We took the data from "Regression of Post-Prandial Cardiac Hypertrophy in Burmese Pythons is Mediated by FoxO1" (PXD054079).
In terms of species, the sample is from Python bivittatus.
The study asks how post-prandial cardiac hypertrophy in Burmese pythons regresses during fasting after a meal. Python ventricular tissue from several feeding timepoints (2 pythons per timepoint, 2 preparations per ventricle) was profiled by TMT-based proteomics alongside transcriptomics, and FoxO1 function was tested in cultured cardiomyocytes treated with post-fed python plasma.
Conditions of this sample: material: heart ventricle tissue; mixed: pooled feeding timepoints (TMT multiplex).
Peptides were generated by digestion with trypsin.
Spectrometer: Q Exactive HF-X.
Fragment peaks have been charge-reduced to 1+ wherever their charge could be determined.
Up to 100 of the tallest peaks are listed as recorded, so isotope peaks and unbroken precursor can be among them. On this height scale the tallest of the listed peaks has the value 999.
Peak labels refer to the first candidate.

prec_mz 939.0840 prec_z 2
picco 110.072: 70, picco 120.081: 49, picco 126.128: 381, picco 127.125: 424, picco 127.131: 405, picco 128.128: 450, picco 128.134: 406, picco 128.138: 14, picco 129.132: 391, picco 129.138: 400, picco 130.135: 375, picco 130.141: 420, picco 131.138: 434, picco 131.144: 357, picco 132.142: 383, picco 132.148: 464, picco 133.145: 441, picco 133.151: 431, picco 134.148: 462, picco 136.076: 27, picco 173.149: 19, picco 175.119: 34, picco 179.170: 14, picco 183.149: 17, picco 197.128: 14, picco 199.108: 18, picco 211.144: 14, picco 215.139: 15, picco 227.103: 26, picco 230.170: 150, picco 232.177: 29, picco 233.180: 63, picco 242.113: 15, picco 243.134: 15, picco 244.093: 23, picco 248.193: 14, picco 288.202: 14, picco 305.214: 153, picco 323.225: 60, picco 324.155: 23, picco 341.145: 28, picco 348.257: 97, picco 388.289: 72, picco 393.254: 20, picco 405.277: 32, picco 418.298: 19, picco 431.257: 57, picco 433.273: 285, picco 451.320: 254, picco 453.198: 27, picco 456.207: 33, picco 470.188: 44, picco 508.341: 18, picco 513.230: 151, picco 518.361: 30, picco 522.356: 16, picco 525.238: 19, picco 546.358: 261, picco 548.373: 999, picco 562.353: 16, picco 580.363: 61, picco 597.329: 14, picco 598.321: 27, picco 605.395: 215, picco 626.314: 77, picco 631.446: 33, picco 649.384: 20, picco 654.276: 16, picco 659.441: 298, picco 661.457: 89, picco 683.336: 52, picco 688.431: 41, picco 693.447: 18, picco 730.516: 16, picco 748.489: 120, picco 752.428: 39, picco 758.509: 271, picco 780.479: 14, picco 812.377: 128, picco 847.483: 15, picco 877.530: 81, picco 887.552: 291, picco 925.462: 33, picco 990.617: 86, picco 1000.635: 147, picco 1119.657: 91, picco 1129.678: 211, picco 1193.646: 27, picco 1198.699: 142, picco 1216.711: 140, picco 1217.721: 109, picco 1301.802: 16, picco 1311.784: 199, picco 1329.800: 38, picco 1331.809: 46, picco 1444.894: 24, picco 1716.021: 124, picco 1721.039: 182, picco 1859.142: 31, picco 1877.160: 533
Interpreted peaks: 451.320 is y(1), 548.373 is y(2), 661.457 is y(3), 748.489 is y(4), 877.530 is y(5), 990.617 is y(6), 1119.657 is y(7), 1331.809 is y(9), 1444.894 is y(10), 433.273 is b(1), 546.358 is b(2), 659.441 is b(3), 758.509 is b(4), 887.552 is b(5), 1000.635 is b(6), 1129.678 is b(7), 1216.711 is b(8), 1329.800 is b(9), 1198.699 is b(8)-H2O, 1311.784 is b(9)-H2O, 405.277 is a(1), 518.361 is a(2), 631.446 is a(3), 730.516 is a(4), 1301.802 is a(9), 1877.160 is p, 183.149 is internal LP-CO, 211.144 is internal LP, 215.139 is internal EL-CO, 243.134 is internal EL, 305.214 is whole tag, 126.128 is reporter, 127.125 is reporter, 127.131 is reporter, 128.128 is reporter, 128.134 is reporter, 128.138 is reporter, 129.132 is reporter, 129.138 is reporter, 130.135 is reporter, 130.141 is reporter, 131.138 is reporter, 131.144 is reporter, 132.142 is reporter, 132.148 is reporter, 133.145 is reporter, 133.151 is reporter, 134.148 is reporter, 1217.721 is b(8) isotope
Candidate sequences: {"(tmtpro)-QLLVELESLPK(tmtpro)": 0.99}
Mods: a TMTpro tag on the N-terminus and a TMTpro tag on K11
Molecular formula: C74[13C]14H151N15[15N]4O24
Intensity explained: 83%
Bonds covered: 10 of 10
Protein: Coiled-coil domain-containing protein 22 (CCDC22, A0A9F2KUU5)
Species: Python bivittatus